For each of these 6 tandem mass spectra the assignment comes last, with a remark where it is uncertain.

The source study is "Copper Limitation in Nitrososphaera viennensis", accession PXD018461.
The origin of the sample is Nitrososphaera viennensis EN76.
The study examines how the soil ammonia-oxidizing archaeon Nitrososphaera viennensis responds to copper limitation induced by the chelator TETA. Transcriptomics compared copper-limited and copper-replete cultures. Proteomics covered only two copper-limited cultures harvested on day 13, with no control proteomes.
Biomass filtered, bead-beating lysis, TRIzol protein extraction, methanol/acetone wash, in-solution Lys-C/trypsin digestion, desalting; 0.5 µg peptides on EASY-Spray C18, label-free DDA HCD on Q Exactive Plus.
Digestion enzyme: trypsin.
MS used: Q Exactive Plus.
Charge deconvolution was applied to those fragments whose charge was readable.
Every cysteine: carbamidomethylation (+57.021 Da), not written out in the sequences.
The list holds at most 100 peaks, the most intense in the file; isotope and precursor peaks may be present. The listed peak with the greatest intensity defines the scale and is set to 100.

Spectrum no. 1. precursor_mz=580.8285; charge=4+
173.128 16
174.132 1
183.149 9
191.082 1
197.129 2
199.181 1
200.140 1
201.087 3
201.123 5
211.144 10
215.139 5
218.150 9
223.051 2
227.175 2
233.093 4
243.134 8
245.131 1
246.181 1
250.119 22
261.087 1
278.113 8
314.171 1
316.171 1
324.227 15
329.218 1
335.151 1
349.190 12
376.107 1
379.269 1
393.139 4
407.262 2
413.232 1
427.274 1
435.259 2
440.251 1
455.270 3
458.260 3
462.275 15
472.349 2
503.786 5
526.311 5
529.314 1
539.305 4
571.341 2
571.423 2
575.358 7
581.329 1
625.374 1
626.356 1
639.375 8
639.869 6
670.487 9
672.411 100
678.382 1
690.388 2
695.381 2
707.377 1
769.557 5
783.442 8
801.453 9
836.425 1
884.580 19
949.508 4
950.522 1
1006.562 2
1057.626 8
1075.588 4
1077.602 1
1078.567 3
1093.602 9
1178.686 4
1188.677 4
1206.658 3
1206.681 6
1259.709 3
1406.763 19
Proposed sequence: SLKEIGLHGASLAELEPILMAK
Chance of being right: 99%
Formula: C104H178N26O31S | Explained intensity: 68% | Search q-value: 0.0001
Fragment matches: 173.13 (a2), 174.13 (a2 M+1), 183.15 (int(PI-CO)), 199.18 (int(IL-CO)), 200.14 (y2-H2O), 201.09 (int(AE)), 201.12 (b2), 211.14 (int(PI)), 215.14 (int(EI-CO)), 218.15 (y2), 227.18 (int(IL)), 243.13 (int(EI)), 245.13 (int(LM)), 314.17 (int(LAE)), 316.17 (int(LMA)), 324.23 (int(PIL)), 329.22 (b3), 349.19 (y3), 440.25 (b4-H2O), 455.27 (int(PILM)), 458.26 (b4), 462.28 (y4), 503.79 (b10^2), 571.34 (b5), 575.36 (y5), 672.41 (y6), 695.38 (b14-NH3^2), 783.44 (y7-H2O), 801.45 (y7), 1006.56 (b10), 1075.59 (b11-H2O), 1093.60 (b11), 1178.69 (a12), 1188.68 (b12-H2O), 1206.68 (b12), 1259.71 (b13-H2O), 1406.76 (b14)

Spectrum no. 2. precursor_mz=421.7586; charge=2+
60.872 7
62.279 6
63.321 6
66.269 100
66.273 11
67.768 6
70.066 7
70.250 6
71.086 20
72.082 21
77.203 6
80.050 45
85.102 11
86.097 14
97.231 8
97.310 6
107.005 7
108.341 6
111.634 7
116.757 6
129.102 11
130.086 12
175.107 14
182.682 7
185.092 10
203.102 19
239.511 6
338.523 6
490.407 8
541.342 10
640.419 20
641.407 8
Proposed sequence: TTVGPLVR
Chance of being right: 90%
Formula: C37H67N11O11 | Explained intensity: 27% | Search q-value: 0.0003
Fragment matches: 70.07 (immonium P), 72.08 (immonium V), 86.10 (immonium L/I), 175.11 (a2), 185.09 (b2-H2O), 203.10 (b2), 541.34 (y5), 640.42 (y6)

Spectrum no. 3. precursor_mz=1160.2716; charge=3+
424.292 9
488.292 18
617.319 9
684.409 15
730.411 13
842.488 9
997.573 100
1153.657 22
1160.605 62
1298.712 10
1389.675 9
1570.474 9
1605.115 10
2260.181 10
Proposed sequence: KM(ox)VIPVSAYLDGQYGVSDLCIGVPAVIGAGGVEK
Chance of being right: 60%
Fragment matches: 424.29 (b4-CH4SO), 488.29 (b4), 617.32 (y7), 684.41 (b6), 730.41 (y8), 842.49 (b8), 997.57 (y11), 1153.66 (y13), 1389.68 (y28-NH3^2)

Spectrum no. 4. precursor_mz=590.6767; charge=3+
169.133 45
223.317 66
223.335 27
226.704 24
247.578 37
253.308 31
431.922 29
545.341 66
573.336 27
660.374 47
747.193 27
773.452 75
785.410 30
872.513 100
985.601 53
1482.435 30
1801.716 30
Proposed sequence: IPFVDNVLVIDIREK
Chance of being right: 90%
Formula: C82H136N20O23 | Explained intensity: 50% | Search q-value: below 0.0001
Fragment matches: 545.34 (y4), 660.37 (y5), 773.45 (y6), 785.41 (b7), 872.51 (y7), 985.60 (y8)

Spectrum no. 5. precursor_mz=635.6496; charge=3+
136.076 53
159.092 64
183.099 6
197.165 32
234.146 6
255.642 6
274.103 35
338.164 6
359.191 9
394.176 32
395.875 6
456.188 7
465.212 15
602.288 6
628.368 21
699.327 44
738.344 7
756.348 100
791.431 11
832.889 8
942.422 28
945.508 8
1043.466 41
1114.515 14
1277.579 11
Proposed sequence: KISEGLYATWGPHACSK
Chance of being right: 99%
Formula: C85H129N23O25S | Explained intensity: 85% | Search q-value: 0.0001
Fragment matches: 136.08 (immonium Y), 159.09 (immonium W), 234.15 (y2), 274.10 (int(SEG)), 394.18 (y3), 465.21 (y4), 628.37 (b6), 699.33 (y6), 738.34 (y7-H2O), 756.35 (y7), 791.43 (b7), 942.42 (y8), 945.51 (b9-H2O), 1043.47 (y9), 1114.52 (y10), 1277.58 (y11)

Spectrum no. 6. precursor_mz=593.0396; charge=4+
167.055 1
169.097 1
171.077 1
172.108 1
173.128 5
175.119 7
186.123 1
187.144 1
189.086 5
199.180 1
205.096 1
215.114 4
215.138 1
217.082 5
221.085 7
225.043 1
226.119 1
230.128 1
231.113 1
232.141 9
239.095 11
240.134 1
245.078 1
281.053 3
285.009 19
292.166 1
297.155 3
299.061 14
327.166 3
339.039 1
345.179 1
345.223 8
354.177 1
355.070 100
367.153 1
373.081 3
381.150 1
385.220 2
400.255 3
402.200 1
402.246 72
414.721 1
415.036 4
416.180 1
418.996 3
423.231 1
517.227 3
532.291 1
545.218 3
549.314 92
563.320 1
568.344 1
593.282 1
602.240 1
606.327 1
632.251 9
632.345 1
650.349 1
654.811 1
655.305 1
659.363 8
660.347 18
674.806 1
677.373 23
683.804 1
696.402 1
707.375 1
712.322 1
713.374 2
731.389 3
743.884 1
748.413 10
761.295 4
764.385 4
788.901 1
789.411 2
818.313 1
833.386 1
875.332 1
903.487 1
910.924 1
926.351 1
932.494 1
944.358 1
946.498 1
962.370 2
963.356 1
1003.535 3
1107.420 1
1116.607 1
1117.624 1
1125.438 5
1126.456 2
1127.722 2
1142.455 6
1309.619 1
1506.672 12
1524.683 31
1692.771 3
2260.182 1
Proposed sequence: SEKGDDEGGSYKLTGPAQFGLGR
Chance of being right: 99%
Formula: C101H157N29O37 | Explained intensity: 62% | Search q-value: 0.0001
Fragment matches: 169.10 (int(PA)), 175.12 (y1), 186.12 (int(KG)), 187.14 (int(LT-CO)), 189.09 (a2), 205.10 (int(FG)), 215.11 (y2-NH3), 215.14 (int(LT)), 217.08 (b2), 226.12 (int(GPA)), 232.14 (y2), 245.08 (int(DE)), 292.17 (int(YK)), 297.16 (int(PAQ)), 327.17 (b3-H2O), 345.18 (b3), 345.22 (y3), 354.18 (int(GPAQ)), 381.15 (b7^2), 385.22 (y4-NH3), 400.26 (int(KLTG)), 402.20 (b4), 402.25 (y4), 414.72 (y8-NH3^2), 416.18 (int(KGDD)), 423.23 (y8^2), 517.23 (b5), 532.29 (y5-NH3), 549.31 (y5), 632.25 (b6), 660.35 (y6-NH3), 674.81 (b13-H2O^2), 677.37 (y6), 683.80 (b13^2), 731.39 (y7-NH3), 748.41 (y7), 761.30 (b7), 818.31 (b8), 875.33 (b9), 910.92 (b18^2), 944.36 (b10-H2O), 962.37 (b10), 1003.54 (y10), 1107.42 (b11-H2O), 1116.61 (y11), 1125.44 (b11), 1506.67 (b15-H2O), 1524.68 (b15), 1692.77 (b17)